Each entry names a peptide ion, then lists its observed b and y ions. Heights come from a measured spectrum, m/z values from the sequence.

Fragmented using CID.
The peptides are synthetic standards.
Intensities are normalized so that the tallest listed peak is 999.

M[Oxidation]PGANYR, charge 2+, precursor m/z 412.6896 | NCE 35
175.119 52 y1
245.095 333 b2
262.135 2 y4^2
290.646 12 y5^2
302.117 48 b3
338.182 148 y2
339.172 237 y6^2
373.154 89 b4
452.225 171 y3
487.197 64 b5
523.262 169 y4
580.284 999 y5
650.260 17 b6
677.337 204 y6

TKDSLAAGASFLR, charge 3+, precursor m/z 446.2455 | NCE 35
173.092 13 b3^2
175.119 49 y1
218.139 12 y3^2
230.150 43 b2
261.655 108 y4^2
273.150 8 b5^2
288.203 219 y2
297.174 159 y5^2
308.669 114 b6^2
325.685 197 y6^2
344.187 702 b7^2
345.177 38 b3
361.203 535 y7^2
372.698 245 b8^2
396.722 140 y8^2
408.217 836 b9^2
432.209 8 b4
435.271 532 y3
451.733 32 b10^2
496.780 3 y10^2
522.303 999 y4
525.267 106 b11^2
545.293 157 b5
554.293 29 y11^2
581.809 107 b12^2
593.341 256 y5
616.330 523 b6
618.341 30 y12^2
650.362 558 y6
687.367 348 b7
721.399 93 y7
744.389 165 b8
792.436 9 y8
815.426 44 b9
902.458 4 b10
1049.526 1 b11

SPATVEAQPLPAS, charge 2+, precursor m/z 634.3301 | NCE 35
185.092 1 b2
256.129 51 b3
274.140 390 y3
357.177 11 b4
387.224 4 y4
456.245 49 b5
484.277 272 y5
585.288 44 b6
612.335 94 y6
656.325 62 b7
683.372 43 y7
784.384 335 b8
812.415 101 y8
881.436 6 b9
911.483 22 y9
994.520 999 b10
1012.531 9 y10
1083.568 1 y11
1091.573 1 b11
1162.610 6 b12

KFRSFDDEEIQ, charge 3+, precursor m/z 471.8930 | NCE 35
147.076 92 y1
260.156 20 b4^2
260.160 20 y2
276.171 1 b2
333.690 1 b5^2
389.203 2 y3
391.203 4 b6^2
432.272 1 b3
448.717 5 b7^2
513.238 9 b8^2
518.246 1 y4
569.754 16 y9^2
577.759 144 b9^2
634.301 999 b10^2
643.288 41 y10^2
666.372 1 b5
781.399 1 b6
896.426 1 b7
982.400 1 y8
1025.469 1 b8
1138.501 1 y9
1154.511 1 b9

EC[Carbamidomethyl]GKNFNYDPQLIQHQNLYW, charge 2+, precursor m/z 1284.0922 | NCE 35
368.160 1 y2
475.197 4 b4
589.240 14 b5
595.287 1 y4
677.280 1 b11^2
720.375 5 y11^2
723.346 15 y5
736.308 30 b6
850.351 23 b7
859.420 1 y13^2
860.405 72 y6
986.952 11 b16^2
988.464 52 y7
1013.415 44 b8
1043.974 31 b17^2
1046.997 13 y16^2
1100.516 127 b18^2
1101.548 79 y8
1128.442 553 b9
1139.556 71 y18^2
1182.047 269 b19^2
1214.632 43 y9
1219.571 83 y19^2
1225.494 5 b10
1342.690 11 y10
1353.553 19 b11
1439.743 999 y11
1466.637 34 b12
1554.770 111 y12
1579.721 76 b13
1707.780 24 b14
1717.833 35 y13
1831.876 25 y14
1844.839 26 b15
1972.897 5 b16
1978.945 21 y15

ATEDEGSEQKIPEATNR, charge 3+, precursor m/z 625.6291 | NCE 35
231.127 1 y4^2
289.162 3 y2
302.135 5 b3
344.175 402 y6^2
390.210 15 y3
400.717 15 y7^2
417.162 14 b4
461.247 77 y4
464.764 14 y8^2
538.231 249 b10^2
546.204 37 b5
590.289 62 y5
593.315 18 y10^2
594.773 406 b11^2
603.226 15 b6
636.831 10 y11^2
643.299 15 b12^2
665.341 82 y12^2
687.342 999 y6
690.258 16 b7
707.820 14 b13^2
729.863 44 y13^2
743.339 14 b14^2
787.376 77 y14^2
793.863 6 b15^2
800.426 15 y7
819.300 13 b8
850.884 1 b16^2
851.898 179 y15^2
902.421 2 y16^2
947.359 38 b9
1056.580 1 y9
1075.454 136 b10
1185.622 1 y10
1188.538 157 b11

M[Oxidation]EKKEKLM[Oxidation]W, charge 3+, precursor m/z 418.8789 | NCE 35
203.094 3 b3^2
205.097 240 y1
267.141 18 b4^2
277.085 87 b2
297.159 5 y4^2
331.663 31 b5^2
352.133 55 y2
361.681 94 y5^2
395.710 46 b6^2
405.180 16 b3
425.728 32 y6^2
452.252 54 b7^2
465.217 14 y3
489.776 379 y7^2
525.770 999 b8^2
533.275 39 b4
554.297 56 y8^2
593.312 40 y4
662.318 4 b5
722.354 36 y5
790.413 6 b6
850.449 12 y6
903.497 2 b7

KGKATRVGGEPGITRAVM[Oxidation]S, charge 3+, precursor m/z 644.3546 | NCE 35
186.124 5 b2
193.132 1 b4^2
253.085 15 y2
290.150 4 y5^2
314.219 24 b3
321.706 9 b6^2
352.154 7 y3
371.240 6 b7^2
385.256 6 b4
397.215 6 y7^2
399.751 9 b8^2
423.191 7 y4
428.262 24 b9^2
474.253 153 y9^2
486.303 5 b5
492.783 267 b10^2
541.309 39 b11^2
567.285 47 y11^2
569.820 35 b12^2
579.292 35 y5
595.795 27 y12^2
626.362 287 b13^2
676.886 7 b14^2
680.340 70 y6
723.380 26 y14^2
741.473 6 b7
754.936 16 b15^2
773.904 147 y15^2
790.455 14 b16^2
793.424 31 y7
798.494 10 b8
809.422 344 y16^2
839.989 42 b17^2
850.445 63 y8
855.516 8 b9
873.470 204 y17^2
901.981 999 y18^2
913.507 22 b18^2
947.498 167 y9
984.559 93 b10
1076.541 3 y10
1081.611 1 b11
1133.562 3 y11
1138.633 2 b12
1190.583 8 y12
1251.717 1 b13
1289.652 4 y13